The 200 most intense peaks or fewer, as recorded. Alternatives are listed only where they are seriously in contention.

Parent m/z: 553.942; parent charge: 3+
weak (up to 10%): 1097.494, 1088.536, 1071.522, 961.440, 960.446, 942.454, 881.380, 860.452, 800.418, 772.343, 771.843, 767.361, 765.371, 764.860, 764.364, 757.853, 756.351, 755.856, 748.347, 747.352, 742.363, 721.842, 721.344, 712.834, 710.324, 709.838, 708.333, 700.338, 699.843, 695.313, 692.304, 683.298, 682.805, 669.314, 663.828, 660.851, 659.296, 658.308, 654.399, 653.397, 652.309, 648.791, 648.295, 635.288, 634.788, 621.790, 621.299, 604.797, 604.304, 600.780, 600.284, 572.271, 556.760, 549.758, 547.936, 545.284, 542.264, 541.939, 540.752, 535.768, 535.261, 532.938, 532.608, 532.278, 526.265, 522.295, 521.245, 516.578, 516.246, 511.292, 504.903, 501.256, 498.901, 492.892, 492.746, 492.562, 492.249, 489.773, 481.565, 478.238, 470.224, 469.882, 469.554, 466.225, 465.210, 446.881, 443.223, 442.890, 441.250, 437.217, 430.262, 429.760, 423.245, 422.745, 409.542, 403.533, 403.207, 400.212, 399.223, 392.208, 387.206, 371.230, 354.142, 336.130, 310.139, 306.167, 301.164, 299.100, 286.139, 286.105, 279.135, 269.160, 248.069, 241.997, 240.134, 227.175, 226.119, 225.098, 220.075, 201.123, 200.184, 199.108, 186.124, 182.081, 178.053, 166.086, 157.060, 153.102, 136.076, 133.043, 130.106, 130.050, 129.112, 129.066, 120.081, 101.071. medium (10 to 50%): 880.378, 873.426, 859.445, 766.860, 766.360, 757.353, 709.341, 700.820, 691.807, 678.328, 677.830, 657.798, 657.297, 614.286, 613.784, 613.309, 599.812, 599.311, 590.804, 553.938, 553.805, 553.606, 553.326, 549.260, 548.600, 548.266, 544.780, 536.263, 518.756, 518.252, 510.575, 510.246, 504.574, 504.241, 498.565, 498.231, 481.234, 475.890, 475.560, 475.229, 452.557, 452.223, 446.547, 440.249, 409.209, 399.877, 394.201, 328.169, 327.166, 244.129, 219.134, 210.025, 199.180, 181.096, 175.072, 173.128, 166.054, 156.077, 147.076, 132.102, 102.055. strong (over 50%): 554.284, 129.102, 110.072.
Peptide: KNAMRATVESHESSL
Confidence in the match: 99%
Also possible: n/a
Mods: none
Formula: C67H114N22O25S
Calculated mass: 1658.8046 Da
Matched intensity: 26%
Backbone bonds with an ion: 10 of 14
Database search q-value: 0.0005
Protein: [Pyruvate dehydrogenase (acetyl-transferring)] kinase isozyme 2, mitochondrial (PDK2, Q15119)
Location: 254-268
Taxon: Homo sapiens
Observed mass: 1658.804 Da
Order not fixed by the main ion series: A3-R5, A6-T7, V8-E9
Explained peaks:
102.06	imm. E
110.07	imm. H
129.11	imm. R
132.10	y1
201.12	y2-H2O
219.13	y2
226.12	b2-NH3
301.16	b5 2+
306.17	y3
336.13	internal ESH-H2O
354.14	internal ESH
387.21	b7 2+
492.75	b9-NH3 2+
521.25	y10-H2O 2+
536.26	b10-NH3 2+
544.78	b10 2+
545.28	b10 2+ isotope
547.94	p-H2O 3+
548.27	p-NH3 3+
548.60	p-NH3 3+ isotope
553.94	p 3+
572.27	y5
604.30	b11-H2O 2+
604.80	b11-NH3 2+
613.31	b11 2+
659.30	y6
669.31	b12-NH3 2+
677.83	b12 2+
678.33	b12 2+ isotope
700.34	y13-H2O 2+
709.34	y13 2+
709.84	y13 2+ isotope
712.83	b13-NH3 2+
721.34	b13 2+
721.84	b13 2+ isotope
755.86	b14-H2O 2+
756.35	b14-NH3 2+
757.35	y14-H2O 2+
757.85	y14-H2O 2+ isotope
766.36	y14 2+
766.86	y14 2+ isotope
767.36	y14 2+ 2nd isotope
1071.52	b10-NH3

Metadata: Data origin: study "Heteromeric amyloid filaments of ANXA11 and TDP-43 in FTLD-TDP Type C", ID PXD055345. The sample originates from Homo sapiens. Conditions of this sample: material: prefrontal cortex, sarkosyl-insoluble filament extract; clinical group: FTLD-TDP type C; extract: sarkosyl-insoluble, chymotrypsin digest; fraction: 2. Protease for the digest: chymotrypsin. The instrument in this experiment was Q Exactive Plus; ions were fragmented by HCD.